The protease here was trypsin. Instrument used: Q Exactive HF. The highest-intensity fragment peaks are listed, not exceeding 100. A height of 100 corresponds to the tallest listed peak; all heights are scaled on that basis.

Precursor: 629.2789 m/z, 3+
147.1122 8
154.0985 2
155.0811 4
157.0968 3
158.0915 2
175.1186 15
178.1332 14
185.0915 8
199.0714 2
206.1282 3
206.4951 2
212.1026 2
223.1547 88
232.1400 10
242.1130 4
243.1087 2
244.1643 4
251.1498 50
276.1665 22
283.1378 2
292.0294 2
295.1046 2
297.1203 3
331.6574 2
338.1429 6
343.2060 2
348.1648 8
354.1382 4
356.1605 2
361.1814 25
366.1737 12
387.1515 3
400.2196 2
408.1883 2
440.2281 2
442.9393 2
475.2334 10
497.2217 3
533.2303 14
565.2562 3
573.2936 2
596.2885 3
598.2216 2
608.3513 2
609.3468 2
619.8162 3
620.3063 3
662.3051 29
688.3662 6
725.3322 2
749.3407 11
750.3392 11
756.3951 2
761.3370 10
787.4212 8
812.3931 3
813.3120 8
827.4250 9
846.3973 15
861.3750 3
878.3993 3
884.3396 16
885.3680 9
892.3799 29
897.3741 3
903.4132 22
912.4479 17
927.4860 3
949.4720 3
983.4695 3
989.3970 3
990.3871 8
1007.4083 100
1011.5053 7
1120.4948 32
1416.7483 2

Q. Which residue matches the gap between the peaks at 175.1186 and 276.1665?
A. Difference 101.0479, in line with threonine (T) (residue mass 101.0477).

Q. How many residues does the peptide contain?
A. It has 18 residues.

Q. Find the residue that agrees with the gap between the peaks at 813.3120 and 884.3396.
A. A residue mass of 71.0371, that of alanine (A), matches the observed gap of 71.0276.

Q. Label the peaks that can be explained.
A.
158.0915  y1-NH3+
175.1186  y1+
242.1130  internal-GPS
276.1665  y2+
283.1378  y5++
331.6574  y6++
338.1429  b3+
366.1737  y7-H2O++
387.1515  internal-PSSD
565.2562  y5+
598.2216  b5+
662.3051  y6+
749.3407  y7+
813.3120  b7+
846.3973  y8+
884.3396  b8+
903.4132  y9+
1120.4948  b11-NH3+

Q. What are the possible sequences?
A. AEHMETNAVGPSPSSDTR 99%

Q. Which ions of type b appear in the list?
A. b3, b5, b7 and b8.

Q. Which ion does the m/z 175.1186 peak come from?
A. That's y1+ at m/z 175.1186, in other words the last residue (R), charge 1+.